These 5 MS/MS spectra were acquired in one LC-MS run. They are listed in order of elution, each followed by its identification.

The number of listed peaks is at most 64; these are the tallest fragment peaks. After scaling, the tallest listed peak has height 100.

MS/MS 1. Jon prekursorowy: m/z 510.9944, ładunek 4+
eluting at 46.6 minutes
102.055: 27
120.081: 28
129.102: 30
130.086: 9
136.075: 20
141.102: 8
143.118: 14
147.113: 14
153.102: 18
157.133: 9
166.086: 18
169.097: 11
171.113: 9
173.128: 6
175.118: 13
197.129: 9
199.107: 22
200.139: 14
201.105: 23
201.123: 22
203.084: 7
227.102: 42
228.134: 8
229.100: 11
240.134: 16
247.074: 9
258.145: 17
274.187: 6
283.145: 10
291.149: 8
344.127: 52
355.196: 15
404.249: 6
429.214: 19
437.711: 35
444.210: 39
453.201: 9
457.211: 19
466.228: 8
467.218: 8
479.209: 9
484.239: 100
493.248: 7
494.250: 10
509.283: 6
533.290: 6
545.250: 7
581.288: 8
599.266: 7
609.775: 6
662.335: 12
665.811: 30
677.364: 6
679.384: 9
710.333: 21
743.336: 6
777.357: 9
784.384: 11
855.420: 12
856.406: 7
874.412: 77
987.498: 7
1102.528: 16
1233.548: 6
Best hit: KEPEPEPMDIPDEEKEK at M+1 [0.99]
Fragment annotation:
102.055: 27 <imm(E)>
120.081: 28 <n/a>
129.102: 30 <y1-H2O>
130.086: 9 <y1-NH3>
136.075: 20 <n/a>
141.102: 8 <n/a>
143.118: 14 <n/a>
147.113: 14 <y1>
153.102: 18 <n/a>
157.133: 9 <n/a>
166.086: 18 <n/a>
169.097: 11 <b3-H2O 2+>
171.113: 9 <n/a>
173.128: 6 <n/a>
175.118: 13 <n/a>
197.129: 9 <n/a>
199.107: 22 <internal-EP-CO>
200.139: 14 <n/a>
201.105: 23 <internal-PM-CO>
201.123: 22 <n/a>
203.084: 7 <n/a>
227.102: 42 <internal-EP>
228.134: 8 <n/a>
229.100: 11 <internal-PM>
240.134: 16 <b2-H2O>
247.074: 9 <internal-MD>
258.145: 17 <b2>
274.187: 6 <n/a>
283.145: 10 <n/a>
291.149: 8 <b5 2+>
344.127: 52 <internal-PMD>
355.196: 15 <b3>
404.249: 6 <y3>
429.214: 19 <n/a>
437.711: 35 <y7 2+>
444.210: 39 <y11 3+>
453.201: 9 <n/a>
457.211: 19 <internal-PMDI>
466.228: 8 <b4-H2O>
467.218: 8 <b4-NH3>
479.209: 9 <n/a>
484.239: 100 <b4>
493.248: 7 <n/a>
494.250: 10 <y8 2+>
509.283: 6 <n/a>
533.290: 6 <y4>
545.250: 7 <n/a>
581.288: 8 <b5>
599.266: 7 <internal-PDEEK>
609.775: 6 <n/a>
662.335: 12 <y5>
665.811: 30 <y11 2+>
677.364: 6 <n/a>
679.384: 9 <n/a>
710.333: 21 <b6>
743.336: 6 <n/a>
777.357: 9 <y6>
784.384: 11 <n/a>
855.420: 12 <n/a>
856.406: 7 <y7-H2O>
874.412: 77 <y7>
987.498: 7 <y8>
1102.528: 16 <y9>
1233.548: 6 <y10>

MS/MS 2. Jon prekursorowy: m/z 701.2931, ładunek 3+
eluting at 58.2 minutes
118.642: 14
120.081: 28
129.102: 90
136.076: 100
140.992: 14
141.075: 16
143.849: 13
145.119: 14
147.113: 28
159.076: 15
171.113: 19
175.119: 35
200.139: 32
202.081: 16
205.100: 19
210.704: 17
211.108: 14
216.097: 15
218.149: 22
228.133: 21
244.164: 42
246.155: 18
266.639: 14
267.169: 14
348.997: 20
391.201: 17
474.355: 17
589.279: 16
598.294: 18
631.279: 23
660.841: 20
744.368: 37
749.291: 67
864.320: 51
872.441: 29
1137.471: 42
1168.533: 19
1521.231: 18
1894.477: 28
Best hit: KAMGENLYDDVDGEDDDAK at M+2 [0.90]
Fragment annotation:
118.642: 14 <n/a>
120.081: 28 <n/a>
129.102: 90 <y1-H2O>
136.076: 100 <imm(Y)>
140.992: 14 <n/a>
141.075: 16 <n/a>
143.849: 13 <n/a>
145.119: 14 <n/a>
147.113: 28 <y1>
159.076: 15 <n/a>
171.113: 19 <n/a>
175.119: 35 <n/a>
200.139: 32 <b2>
202.081: 16 <n/a>
205.100: 19 <n/a>
210.704: 17 <n/a>
211.108: 14 <n/a>
216.097: 15 <n/a>
218.149: 22 <y2>
228.133: 21 <n/a>
244.164: 42 <n/a>
246.155: 18 <n/a>
266.639: 14 <n/a>
267.169: 14 <n/a>
348.997: 20 <n/a>
391.201: 17 <n/a>
474.355: 17 <n/a>
589.279: 16 <n/a>
598.294: 18 <n/a>
631.279: 23 <b6>
660.841: 20 <n/a>
744.368: 37 <b7>
749.291: 67 <y7>
864.320: 51 <y8>
872.441: 29 <n/a>
1137.471: 42 <b10>
1168.533: 19 <n/a>
1521.231: 18 <n/a>
1894.477: 28 <n/a>

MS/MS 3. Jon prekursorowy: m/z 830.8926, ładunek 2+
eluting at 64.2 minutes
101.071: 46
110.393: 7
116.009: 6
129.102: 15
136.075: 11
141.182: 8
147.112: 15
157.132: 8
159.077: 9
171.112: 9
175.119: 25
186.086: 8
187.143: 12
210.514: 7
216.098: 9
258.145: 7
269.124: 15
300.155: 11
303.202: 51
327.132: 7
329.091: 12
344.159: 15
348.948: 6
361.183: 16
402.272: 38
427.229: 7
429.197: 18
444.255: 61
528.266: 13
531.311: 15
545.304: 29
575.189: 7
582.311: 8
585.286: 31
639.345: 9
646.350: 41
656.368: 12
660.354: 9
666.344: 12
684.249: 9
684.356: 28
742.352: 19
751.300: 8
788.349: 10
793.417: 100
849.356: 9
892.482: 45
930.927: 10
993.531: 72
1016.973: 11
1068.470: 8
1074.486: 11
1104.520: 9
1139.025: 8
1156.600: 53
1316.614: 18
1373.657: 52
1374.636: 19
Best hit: ASQGC(cam)YTVFTTPTAR at M+1 [0.99]
Fragment annotation:
101.071: 46 <imm(Q)>
110.393: 7 <n/a>
116.009: 6 <n/a>
129.102: 15 <n/a>
136.075: 11 <imm(Y)>
141.182: 8 <n/a>
147.112: 15 <n/a>
157.132: 8 <n/a>
159.077: 9 <b2>
171.112: 9 <n/a>
175.119: 25 <y1>
186.086: 8 <internal-QG>
187.143: 12 <n/a>
210.514: 7 <n/a>
216.098: 9 <internal-SQ>
258.145: 7 <n/a>
269.124: 15 <b3-H2O>
300.155: 11 <internal-TTP>
303.202: 51 <n/a>
327.132: 7 <b4-NH3>
329.091: 12 <n/a>
344.159: 15 <b4>
348.948: 6 <n/a>
361.183: 16 <n/a>
402.272: 38 <n/a>
427.229: 7 <y4-NH3>
429.197: 18 <n/a>
444.255: 61 <y4>
528.266: 13 <n/a>
531.311: 15 <n/a>
545.304: 29 <y5>
575.189: 7 <n/a>
582.311: 8 <n/a>
585.286: 31 <n/a>
639.345: 9 <n/a>
646.350: 41 <y6>
656.368: 12 <n/a>
660.354: 9 <n/a>
666.344: 12 <n/a>
684.249: 9 <n/a>
684.356: 28 <n/a>
742.352: 19 <y13-H2O 2+>
751.300: 8 <n/a>
788.349: 10 <n/a>
793.417: 100 <y7>
849.356: 9 <b8-H2O>
892.482: 45 <y8>
930.927: 10 <n/a>
993.531: 72 <y9>
1016.973: 11 <n/a>
1068.470: 8 <n/a>
1074.486: 11 <n/a>
1104.520: 9 <n/a>
1139.025: 8 <n/a>
1156.600: 53 <y10>
1316.614: 18 <y11>
1373.657: 52 <y12>
1374.636: 19 <n/a>

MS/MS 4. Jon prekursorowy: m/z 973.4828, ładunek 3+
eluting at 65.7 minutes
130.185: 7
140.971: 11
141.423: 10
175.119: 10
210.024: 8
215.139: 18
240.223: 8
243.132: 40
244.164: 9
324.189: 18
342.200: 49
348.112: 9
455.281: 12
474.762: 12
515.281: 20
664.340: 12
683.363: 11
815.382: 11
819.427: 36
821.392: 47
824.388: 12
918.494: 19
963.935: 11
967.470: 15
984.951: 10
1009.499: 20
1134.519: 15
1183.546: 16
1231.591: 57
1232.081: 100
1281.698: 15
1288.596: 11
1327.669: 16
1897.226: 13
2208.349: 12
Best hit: EIVLPPHEEESVTEPETEKEVPSSPK at M+2 [0.90]
Fragment annotation:
130.185: 7 <n/a>
140.971: 11 <n/a>
141.423: 10 <n/a>
175.119: 10 <n/a>
210.024: 8 <n/a>
215.139: 18 <a2>
240.223: 8 <n/a>
243.132: 40 <b2>
244.164: 9 <y2>
324.189: 18 <b3-H2O>
342.200: 49 <b3>
348.112: 9 <n/a>
455.281: 12 <b4>
474.762: 12 <n/a>
515.281: 20 <y5>
664.340: 12 <y12 2+>
683.363: 11 <n/a>
815.382: 11 <n/a>
819.427: 36 <n/a>
821.392: 47 <n/a>
824.388: 12 <n/a>
918.494: 19 <n/a>
963.935: 11 <n/a>
967.470: 15 <n/a>
984.951: 10 <n/a>
1009.499: 20 <n/a>
1134.519: 15 <y20 2+>
1183.546: 16 <n/a>
1231.591: 57 <y22 2+>
1232.081: 100 <n/a>
1281.698: 15 <n/a>
1288.596: 11 <n/a>
1327.669: 16 <y12>
1897.226: 13 <n/a>
2208.349: 12 <n/a>

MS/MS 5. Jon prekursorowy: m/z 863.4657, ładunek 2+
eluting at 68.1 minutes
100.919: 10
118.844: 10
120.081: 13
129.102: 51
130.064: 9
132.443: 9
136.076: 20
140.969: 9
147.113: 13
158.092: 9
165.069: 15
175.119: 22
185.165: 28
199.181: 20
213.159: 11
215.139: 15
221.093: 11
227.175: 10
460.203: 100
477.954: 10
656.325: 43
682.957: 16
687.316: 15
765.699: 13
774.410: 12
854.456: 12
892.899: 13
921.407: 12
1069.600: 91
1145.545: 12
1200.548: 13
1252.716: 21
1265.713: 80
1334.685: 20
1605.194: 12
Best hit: KSEDPVPVVLVENSGR at M+1 [0.90]
Fragment annotation:
100.919: 10 <n/a>
118.844: 10 <n/a>
120.081: 13 <n/a>
129.102: 51 <n/a>
130.064: 9 <n/a>
132.443: 9 <n/a>
136.076: 20 <n/a>
140.969: 9 <n/a>
147.113: 13 <n/a>
158.092: 9 <y1-NH3>
165.069: 15 <n/a>
175.119: 22 <y1>
185.165: 28 <internal-VL-CO>
199.181: 20 <n/a>
213.159: 11 <internal-VL>
215.139: 15 <n/a>
221.093: 11 <n/a>
227.175: 10 <n/a>
460.203: 100 <b4>
477.954: 10 <n/a>
656.325: 43 <b6>
682.957: 16 <n/a>
687.316: 15 <n/a>
765.699: 13 <n/a>
774.410: 12 <y7>
854.456: 12 <precursor-NH3 2+>
892.899: 13 <n/a>
921.407: 12 <n/a>
1069.600: 91 <y10>
1145.545: 12 <n/a>
1200.548: 13 <n/a>
1252.716: 21 <n/a>
1265.713: 80 <y12>
1334.685: 20 <n/a>
1605.194: 12 <n/a>

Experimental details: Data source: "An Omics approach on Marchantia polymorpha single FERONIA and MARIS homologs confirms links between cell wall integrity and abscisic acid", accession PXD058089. The biological material was derived from Marchantia polymorpha. Conditions of this sample: run type: fraction series; material: thallus with rhizoids; pooled conditions: Tak-1, Tak-2, Mpfer-1, Mpmri-1; extract: strong cation exchange fractionation; fraction: SCX fraction 6. Protease: trypsin. How were the spectra acquired? On Q Exactive Plus, using HCD.